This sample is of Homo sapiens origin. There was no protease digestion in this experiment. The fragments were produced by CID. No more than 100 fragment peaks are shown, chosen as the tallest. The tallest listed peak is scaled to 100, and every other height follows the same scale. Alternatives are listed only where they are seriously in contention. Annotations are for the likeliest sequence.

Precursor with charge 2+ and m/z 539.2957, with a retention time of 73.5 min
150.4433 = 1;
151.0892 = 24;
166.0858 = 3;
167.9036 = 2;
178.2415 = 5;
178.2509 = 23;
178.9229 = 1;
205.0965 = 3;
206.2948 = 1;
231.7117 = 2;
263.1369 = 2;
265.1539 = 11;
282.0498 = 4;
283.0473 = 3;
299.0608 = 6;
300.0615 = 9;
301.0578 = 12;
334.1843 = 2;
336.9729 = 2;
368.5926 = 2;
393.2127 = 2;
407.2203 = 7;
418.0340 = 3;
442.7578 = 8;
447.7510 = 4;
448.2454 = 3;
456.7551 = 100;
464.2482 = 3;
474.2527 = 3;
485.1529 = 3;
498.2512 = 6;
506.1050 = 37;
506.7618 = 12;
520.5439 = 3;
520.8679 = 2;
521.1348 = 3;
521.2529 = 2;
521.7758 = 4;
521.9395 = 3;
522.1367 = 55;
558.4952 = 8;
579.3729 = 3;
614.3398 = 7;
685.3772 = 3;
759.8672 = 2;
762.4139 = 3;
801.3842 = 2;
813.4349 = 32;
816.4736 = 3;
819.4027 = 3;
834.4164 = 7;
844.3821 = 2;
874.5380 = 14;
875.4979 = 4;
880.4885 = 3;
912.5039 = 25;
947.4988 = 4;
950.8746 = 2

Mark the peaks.
166.0858	y1
265.1539	y2
334.1843	b6-H2O²⁺
393.2127	y3
407.2203	b7²⁺
447.7510	b8-H2O²⁺
448.2454	b8-NH3²⁺
456.7551	b8²⁺
464.2482	y4
614.3398	b5
685.3772	b6
813.4349	b7
912.5039	b8

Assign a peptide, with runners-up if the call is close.
RASWIAQVF [very high, 99%]